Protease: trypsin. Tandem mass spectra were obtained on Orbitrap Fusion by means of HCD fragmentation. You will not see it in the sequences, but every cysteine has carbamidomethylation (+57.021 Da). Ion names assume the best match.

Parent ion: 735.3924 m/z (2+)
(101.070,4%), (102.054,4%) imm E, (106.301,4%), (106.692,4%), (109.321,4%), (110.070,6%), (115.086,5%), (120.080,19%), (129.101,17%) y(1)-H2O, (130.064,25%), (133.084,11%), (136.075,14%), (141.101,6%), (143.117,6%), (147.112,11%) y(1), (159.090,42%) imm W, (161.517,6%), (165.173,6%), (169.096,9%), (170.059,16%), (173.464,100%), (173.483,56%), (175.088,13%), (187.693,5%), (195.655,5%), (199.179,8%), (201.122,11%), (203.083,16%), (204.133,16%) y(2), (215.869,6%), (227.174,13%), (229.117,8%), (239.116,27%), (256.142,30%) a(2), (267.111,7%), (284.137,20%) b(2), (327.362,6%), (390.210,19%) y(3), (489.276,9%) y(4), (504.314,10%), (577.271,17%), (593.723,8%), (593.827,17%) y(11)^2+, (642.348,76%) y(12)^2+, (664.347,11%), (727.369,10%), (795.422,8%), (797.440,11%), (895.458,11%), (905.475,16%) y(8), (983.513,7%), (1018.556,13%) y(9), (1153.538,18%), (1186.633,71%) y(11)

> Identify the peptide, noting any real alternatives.
WPPALSSEIVWGK
Probability: 0.99

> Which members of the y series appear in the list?
y1, y2, y3, y4, y8, y9, y11 and y12.

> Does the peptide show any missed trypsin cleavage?
No missed cleavages.

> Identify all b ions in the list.
b2.

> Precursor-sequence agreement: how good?
Referenced to the computed m/z of 735.3930, the error is -0.8 ppm.